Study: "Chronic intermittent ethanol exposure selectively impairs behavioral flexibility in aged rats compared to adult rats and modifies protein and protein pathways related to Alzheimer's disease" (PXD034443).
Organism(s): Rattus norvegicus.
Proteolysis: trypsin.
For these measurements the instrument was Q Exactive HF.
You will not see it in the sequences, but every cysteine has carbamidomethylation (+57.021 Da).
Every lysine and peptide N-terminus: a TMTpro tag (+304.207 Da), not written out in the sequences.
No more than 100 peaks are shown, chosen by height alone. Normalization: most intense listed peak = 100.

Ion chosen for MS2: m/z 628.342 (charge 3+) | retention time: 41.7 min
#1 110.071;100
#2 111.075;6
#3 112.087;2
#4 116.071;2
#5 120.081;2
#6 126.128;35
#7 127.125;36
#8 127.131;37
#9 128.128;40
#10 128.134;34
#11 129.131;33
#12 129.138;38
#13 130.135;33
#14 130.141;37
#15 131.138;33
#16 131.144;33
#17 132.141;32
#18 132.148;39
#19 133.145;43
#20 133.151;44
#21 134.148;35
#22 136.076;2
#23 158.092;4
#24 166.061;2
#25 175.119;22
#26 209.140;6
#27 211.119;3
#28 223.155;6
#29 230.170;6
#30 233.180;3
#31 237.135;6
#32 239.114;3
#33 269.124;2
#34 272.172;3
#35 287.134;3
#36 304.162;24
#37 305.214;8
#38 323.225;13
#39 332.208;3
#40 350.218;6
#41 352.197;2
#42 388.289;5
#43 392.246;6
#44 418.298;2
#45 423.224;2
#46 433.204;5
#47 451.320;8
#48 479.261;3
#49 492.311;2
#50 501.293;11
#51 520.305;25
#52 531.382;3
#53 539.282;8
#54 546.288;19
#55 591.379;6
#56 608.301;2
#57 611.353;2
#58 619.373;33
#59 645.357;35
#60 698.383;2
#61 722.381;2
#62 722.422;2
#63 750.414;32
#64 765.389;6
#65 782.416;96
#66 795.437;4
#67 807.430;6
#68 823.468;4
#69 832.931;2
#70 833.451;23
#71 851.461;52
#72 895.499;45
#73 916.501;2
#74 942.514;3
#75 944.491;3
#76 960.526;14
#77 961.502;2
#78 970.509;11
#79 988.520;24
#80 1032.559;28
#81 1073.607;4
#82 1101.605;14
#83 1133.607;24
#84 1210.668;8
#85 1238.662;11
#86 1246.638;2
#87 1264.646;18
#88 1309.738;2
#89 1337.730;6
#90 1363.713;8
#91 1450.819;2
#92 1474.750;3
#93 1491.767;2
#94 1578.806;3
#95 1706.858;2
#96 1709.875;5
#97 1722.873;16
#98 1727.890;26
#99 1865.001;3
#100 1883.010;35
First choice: SQVMTHLHVIEER, 0.99
Molecular formula: C75[13C]7H136N22[15N]2O24S
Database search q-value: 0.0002
Measured neutral mass: 1882.004 Da
Peak assignments: y1 = 175.119, y2 = 304.162, y3 = 433.204, y4 = 546.288, y5 = 645.357, y6 = 782.416, y7 = 895.499, y8 = 1032.559, y9 = 1133.607, y10 = 1264.646, y11 = 1363.713, y12 = 1491.767, b1 = 392.246, b2 = 520.305, b3 = 619.373, b4 = 750.414, b5 = 851.461, b6 = 988.520, b7 = 1101.605, b8 = 1238.662, b9 = 1337.730, b10 = 1450.819, y1-NH3 = 158.092, y2-NH3 = 287.134, y6-NH3 = 765.389, y10-H2O = 1246.638, y12-NH3 = 1474.750, b5-H2O = 833.451, b6-H2O = 970.509, a2 = 492.311, a3 = 591.379, a4 = 722.422, a5 = 823.468, a6 = 960.526, a7 = 1073.607, a8 = 1210.668, a9 = 1309.738, precursor = 1883.010, HV-CO internal = 209.140, TH-CO internal = 211.119, HV internal = 237.135, TH internal = 239.114, LHV internal = 350.218, THL internal = 352.197, HVIE internal = 479.261, H immonium = 110.071, R-NH3 immonium = 112.087, tag ion = 305.214, reporter = 126.128, reporter = 127.125, reporter = 127.131, reporter = 128.128, reporter = 128.134, reporter = 129.131, reporter = 129.138, reporter = 130.135, reporter = 130.141, reporter = 131.138, reporter = 131.144, reporter = 132.141, reporter = 132.148, reporter = 133.145, reporter = 133.151, reporter = 134.148, H immonium isotope = 111.075